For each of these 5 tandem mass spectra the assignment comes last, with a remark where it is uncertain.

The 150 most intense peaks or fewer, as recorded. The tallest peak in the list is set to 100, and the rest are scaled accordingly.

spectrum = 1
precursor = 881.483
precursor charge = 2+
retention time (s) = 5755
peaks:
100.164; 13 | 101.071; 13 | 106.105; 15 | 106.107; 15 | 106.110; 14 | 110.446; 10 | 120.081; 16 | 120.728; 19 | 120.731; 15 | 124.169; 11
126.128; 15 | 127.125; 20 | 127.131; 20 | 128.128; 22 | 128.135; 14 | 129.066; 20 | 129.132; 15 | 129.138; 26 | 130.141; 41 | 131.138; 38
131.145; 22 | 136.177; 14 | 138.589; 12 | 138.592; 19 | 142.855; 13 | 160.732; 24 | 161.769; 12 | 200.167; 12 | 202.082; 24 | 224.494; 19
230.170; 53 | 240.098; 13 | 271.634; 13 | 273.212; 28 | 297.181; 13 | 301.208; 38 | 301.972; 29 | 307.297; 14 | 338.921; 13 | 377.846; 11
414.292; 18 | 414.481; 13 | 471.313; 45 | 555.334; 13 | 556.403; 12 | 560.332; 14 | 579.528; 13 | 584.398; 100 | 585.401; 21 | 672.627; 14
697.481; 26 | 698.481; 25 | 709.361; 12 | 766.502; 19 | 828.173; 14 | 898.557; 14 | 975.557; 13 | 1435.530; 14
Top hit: [TMT6plex]-ALGLLSNAADEQLAF, 0.70 / something unlisted, 0.30
Interpreted peaks: [(301.208, "b1"), (414.292, "b2"), (471.313, "b3"), (584.398, "b4"), (697.481, "b5"), (898.557, "b7"), (766.502, "b6-H2O"), (273.212, "a1"), (556.403, "a4"), (101.071, "Imm-Q"), (120.081, "Imm-F"), (230.170, "whole tag"), (126.128, "reporter ion"), (127.125, "reporter ion"), (127.131, "reporter ion"), (128.128, "reporter ion"), (128.135, "reporter ion"), (129.132, "reporter ion"), (129.138, "reporter ion"), (130.141, "reporter ion"), (131.138, "reporter ion"), (131.145, "reporter ion"), (585.401, "b4 isotope")]

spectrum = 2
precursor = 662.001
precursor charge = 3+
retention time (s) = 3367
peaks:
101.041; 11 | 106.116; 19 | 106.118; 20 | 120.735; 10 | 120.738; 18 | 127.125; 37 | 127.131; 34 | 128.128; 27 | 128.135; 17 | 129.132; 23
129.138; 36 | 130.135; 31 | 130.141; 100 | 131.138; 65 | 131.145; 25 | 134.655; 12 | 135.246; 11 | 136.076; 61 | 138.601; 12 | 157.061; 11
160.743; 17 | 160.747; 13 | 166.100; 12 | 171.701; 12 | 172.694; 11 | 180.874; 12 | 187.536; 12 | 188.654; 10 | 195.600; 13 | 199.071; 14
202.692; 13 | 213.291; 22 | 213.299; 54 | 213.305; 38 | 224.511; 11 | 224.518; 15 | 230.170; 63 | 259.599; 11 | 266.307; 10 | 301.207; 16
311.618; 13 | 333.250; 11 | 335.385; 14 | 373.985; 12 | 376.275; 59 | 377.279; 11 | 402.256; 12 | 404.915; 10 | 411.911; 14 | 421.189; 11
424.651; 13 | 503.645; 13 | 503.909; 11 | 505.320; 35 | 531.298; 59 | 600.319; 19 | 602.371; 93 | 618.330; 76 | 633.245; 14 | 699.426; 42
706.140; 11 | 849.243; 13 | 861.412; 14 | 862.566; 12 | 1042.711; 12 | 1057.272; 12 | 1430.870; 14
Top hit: [TMT6plex]-ATESYSSSQDPPEK[TMT6plex], 0.99
Formula: C79[13C]8H136N18[15N]2O32 | Bond coverage: 8 of 13 | Protein's organism: Drosophila melanogaster | Specificity: one end was not made by the enzyme
Interpreted peaks: [(376.275, "y1"), (505.320, "y2"), (602.371, "y3"), (699.426, "y4"), (301.207, "b1"), (402.256, "b2"), (531.298, "b3"), (618.330, "b4"), (600.319, "b4-H2O"), (136.076, "Imm-Y"), (230.170, "whole tag"), (127.125, "reporter ion"), (127.131, "reporter ion"), (128.128, "reporter ion"), (128.135, "reporter ion"), (129.132, "reporter ion"), (129.138, "reporter ion"), (130.135, "reporter ion"), (130.141, "reporter ion"), (131.138, "reporter ion"), (131.145, "reporter ion"), (377.279, "y1 isotope")]

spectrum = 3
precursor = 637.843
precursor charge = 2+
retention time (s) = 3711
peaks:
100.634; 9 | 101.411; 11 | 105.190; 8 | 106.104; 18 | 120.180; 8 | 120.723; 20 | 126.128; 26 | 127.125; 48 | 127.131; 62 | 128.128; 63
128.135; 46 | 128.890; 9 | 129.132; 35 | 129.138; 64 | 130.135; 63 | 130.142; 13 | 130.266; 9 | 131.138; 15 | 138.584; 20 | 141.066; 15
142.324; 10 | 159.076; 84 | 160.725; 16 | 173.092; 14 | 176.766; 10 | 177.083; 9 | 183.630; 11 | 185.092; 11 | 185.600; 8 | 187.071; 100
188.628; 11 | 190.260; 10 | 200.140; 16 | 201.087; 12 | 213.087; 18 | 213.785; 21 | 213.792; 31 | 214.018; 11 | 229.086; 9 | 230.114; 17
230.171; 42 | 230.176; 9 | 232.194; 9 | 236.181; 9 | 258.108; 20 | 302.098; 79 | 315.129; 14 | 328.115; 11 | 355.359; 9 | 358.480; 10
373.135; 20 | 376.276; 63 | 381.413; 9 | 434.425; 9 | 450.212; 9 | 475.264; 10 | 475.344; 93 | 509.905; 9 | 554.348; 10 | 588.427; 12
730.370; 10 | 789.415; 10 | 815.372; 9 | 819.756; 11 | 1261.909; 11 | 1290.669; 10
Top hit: DADAAENIVK[TMT6plex], 0.99
Formula: C51[13C]4H92N13[15N]O20 | Bond coverage: 6 of 9 | Protein's organism: Drosophila melanogaster
Interpreted peaks: [(376.276, "y1"), (475.344, "y2"), (588.427, "y3"), (187.071, "b2"), (302.098, "b3"), (373.135, "b4"), (159.076, "a2"), (173.092, "internal AE-CO"), (201.087, "internal AE"), (258.108, "internal ADA"), (315.129, "internal AEN"), (230.171, "whole tag"), (126.128, "reporter ion"), (127.125, "reporter ion"), (127.131, "reporter ion"), (128.128, "reporter ion"), (128.135, "reporter ion"), (129.132, "reporter ion"), (129.138, "reporter ion"), (130.135, "reporter ion"), (130.142, "reporter ion"), (131.138, "reporter ion")]

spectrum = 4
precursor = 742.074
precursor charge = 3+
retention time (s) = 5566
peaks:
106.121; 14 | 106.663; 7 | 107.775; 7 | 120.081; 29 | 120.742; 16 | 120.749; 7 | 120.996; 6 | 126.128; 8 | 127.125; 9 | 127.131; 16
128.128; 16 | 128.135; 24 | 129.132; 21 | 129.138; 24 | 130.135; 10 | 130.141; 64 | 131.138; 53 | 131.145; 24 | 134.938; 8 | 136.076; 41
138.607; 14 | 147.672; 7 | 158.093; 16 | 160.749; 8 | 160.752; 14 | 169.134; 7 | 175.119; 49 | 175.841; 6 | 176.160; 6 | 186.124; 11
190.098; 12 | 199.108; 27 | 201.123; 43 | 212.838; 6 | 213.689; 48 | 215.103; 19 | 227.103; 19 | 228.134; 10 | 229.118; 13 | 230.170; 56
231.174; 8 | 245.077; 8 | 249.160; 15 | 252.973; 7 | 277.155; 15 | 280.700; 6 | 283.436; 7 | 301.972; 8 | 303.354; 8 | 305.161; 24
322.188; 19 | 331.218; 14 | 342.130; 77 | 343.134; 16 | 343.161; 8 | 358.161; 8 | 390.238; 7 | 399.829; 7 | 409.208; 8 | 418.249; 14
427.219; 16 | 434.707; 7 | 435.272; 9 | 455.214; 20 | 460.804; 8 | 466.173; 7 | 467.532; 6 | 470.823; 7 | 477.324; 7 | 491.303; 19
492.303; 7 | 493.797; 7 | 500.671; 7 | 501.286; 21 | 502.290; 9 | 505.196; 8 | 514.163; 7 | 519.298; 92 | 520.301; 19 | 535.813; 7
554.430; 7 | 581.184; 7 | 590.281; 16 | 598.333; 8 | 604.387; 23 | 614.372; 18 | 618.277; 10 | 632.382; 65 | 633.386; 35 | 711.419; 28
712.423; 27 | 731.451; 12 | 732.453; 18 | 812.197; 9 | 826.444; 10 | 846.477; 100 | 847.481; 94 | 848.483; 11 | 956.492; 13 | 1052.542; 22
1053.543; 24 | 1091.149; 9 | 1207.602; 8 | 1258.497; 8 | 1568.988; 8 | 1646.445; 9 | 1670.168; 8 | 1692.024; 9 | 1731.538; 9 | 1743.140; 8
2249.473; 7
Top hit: [TMT6plex]-TSTIVDINVPEDLYIFR, 0.99
Formula: C99[13C]4H163N22[15N]O31 | Bond coverage: 13 of 16
Interpreted peaks: [(175.119, "y1"), (322.188, "y2"), (435.272, "y3"), (598.333, "y4"), (711.419, "y5"), (826.444, "y6"), (1052.542, "y8"), (331.218, "b1"), (418.249, "b2"), (519.298, "b3"), (632.382, "b4"), (731.451, "b5"), (846.477, "b6"), (158.093, "y1-NH3"), (305.161, "y2-NH3"), (501.286, "b3-H2O"), (614.372, "b4-H2O"), (491.303, "a3"), (604.387, "a4"), (199.108, "internal PE-CO"), (201.123, "internal DI-CO"), (215.103, "internal VD"), (227.103, "internal PE"), (228.134, "internal IN"), (229.118, "internal DI"), (245.077, "internal ED"), (249.160, "internal LY-CO"), (277.155, "internal LY"), (342.130, "internal PED"), (343.161, "internal DIN"), (358.161, "internal EDL"), (390.238, "internal LYI"), (455.214, "internal PEDL"), (618.277, "internal PEDLY"), (120.081, "Imm-F"), (136.076, "Imm-Y"), (230.170, "whole tag"), (126.128, "reporter ion"), (127.125, "reporter ion"), (127.131, "reporter ion"), (128.128, "reporter ion"), (128.135, "reporter ion"), (129.132, "reporter ion"), (129.138, "reporter ion"), (130.135, "reporter ion"), (130.141, "reporter ion"), (131.138, "reporter ion"), (131.145, "reporter ion"), (231.174, "whole tag isotope"), (343.134, "internal PED isotope"), (492.303, "a3 isotope"), (502.290, "b3-H2O isotope"), (520.301, "b3 isotope"), (633.386, "b4 isotope"), (847.481, "b6 isotope"), (848.483, "b6 2nd isotope"), (1053.543, "y8 isotope")]

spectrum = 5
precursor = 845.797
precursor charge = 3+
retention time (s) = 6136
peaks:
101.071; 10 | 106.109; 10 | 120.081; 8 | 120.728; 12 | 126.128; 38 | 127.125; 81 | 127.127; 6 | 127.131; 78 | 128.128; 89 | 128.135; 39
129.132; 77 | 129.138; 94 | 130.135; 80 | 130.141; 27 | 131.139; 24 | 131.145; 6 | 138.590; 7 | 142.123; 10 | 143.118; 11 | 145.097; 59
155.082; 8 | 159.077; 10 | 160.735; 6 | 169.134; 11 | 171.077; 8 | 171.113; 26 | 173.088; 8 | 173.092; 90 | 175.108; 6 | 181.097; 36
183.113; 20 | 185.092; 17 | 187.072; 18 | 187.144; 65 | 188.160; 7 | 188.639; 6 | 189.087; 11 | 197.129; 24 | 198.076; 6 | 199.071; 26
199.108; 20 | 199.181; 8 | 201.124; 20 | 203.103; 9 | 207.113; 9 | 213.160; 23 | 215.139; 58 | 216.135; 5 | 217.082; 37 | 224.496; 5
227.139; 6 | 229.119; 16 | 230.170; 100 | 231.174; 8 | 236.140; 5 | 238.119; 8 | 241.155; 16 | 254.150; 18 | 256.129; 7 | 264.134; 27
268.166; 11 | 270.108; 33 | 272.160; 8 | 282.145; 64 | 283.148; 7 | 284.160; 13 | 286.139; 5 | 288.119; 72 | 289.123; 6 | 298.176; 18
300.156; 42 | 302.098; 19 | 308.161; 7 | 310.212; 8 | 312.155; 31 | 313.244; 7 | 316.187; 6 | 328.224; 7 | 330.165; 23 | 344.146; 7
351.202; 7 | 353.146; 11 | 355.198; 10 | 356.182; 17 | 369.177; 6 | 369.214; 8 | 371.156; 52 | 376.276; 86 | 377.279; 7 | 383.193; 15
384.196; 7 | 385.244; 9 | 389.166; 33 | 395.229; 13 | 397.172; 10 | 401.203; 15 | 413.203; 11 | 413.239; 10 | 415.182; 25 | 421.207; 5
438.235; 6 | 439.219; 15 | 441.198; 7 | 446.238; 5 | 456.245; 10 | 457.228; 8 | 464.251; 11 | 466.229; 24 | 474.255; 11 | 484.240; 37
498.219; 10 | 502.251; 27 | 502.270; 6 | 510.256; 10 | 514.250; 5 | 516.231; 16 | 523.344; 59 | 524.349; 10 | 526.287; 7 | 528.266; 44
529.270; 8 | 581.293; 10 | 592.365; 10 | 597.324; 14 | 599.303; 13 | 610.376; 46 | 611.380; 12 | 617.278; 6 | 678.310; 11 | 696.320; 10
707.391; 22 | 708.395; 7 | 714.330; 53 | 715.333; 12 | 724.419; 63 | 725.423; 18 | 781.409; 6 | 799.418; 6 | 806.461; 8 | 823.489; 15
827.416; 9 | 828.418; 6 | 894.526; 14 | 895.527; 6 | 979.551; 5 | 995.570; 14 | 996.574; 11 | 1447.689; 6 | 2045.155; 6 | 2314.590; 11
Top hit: TADTLLPTTLDADIVTAVNSFK[TMT6plex], 0.99
Formula: C110[13C]4H188N25[15N]O38 | Bond coverage: 11 of 21 | Protein's organism: Drosophila melanogaster
Interpreted peaks: [(376.276, "y1"), (188.639, "y1²⁺"), (523.344, "y2"), (610.376, "y3"), (724.419, "y4"), (823.489, "y5"), (894.526, "y6"), (995.570, "y7"), (173.092, "b2"), (288.119, "b3"), (389.166, "b4"), (502.251, "b5"), (592.365, "y3-H2O"), (707.391, "y4-NH3"), (806.461, "y5-NH3"), (155.082, "b2-H2O"), (270.108, "b3-H2O"), (371.156, "b4-H2O"), (484.240, "b5-H2O"), (597.324, "b6-H2O"), (145.097, "a2"), (474.255, "a5"), (254.150, "internal VTA-H2O"), (272.160, "internal VTA"), (282.145, "internal PTT-H2O"), (298.176, "internal TTL-H2O"), (300.156, "internal PTT"), (302.098, "internal DAD"), (310.212, "internal TLL-H2O"), (312.155, "internal DTL-H2O"), (316.187, "internal TTL"), (328.224, "internal TLL"), (330.165, "internal DTL"), (385.244, "internal IVTA"), (401.203, "internal ADTL"), (413.239, "internal LPTT"), (415.182, "internal LDAD"), (528.266, "internal PTTLD"), (599.303, "internal PTTLDA"), (120.081, "Imm-F"), (230.170, "whole tag"), (126.128, "reporter ion"), (127.125, "reporter ion"), (127.127, "reporter ion"), (127.131, "reporter ion"), (128.128, "reporter ion"), (128.135, "reporter ion"), (129.132, "reporter ion"), (129.138, "reporter ion"), (130.135, "reporter ion"), (130.141, "reporter ion"), (131.139, "reporter ion"), (131.145, "reporter ion"), (231.174, "whole tag isotope"), (283.148, "internal PTT-H2O isotope"), (289.123, "b3 isotope"), (377.279, "y1 isotope"), (524.349, "y2 isotope"), (529.270, "internal PTTLD isotope"), (611.380, "y3 isotope"), (708.395, "y4-NH3 isotope"), (725.423, "y4 isotope"), (895.527, "y6 isotope"), (996.574, "y7 isotope")]

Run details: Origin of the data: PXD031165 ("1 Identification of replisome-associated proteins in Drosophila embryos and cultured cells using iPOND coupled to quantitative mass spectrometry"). Source organism: Drosophila melanogaster. Recorded for this sample: material: whole embryos; time: 3-5 h after egg laying (post-MZT); extract: iPOND streptavidin pull-down of EdU-labelled nascent chromatin; multiplexed conditions: EdU pulse and thymidine chase replicates. The digesting enzyme was trypsin. Fragmentation type: HCD.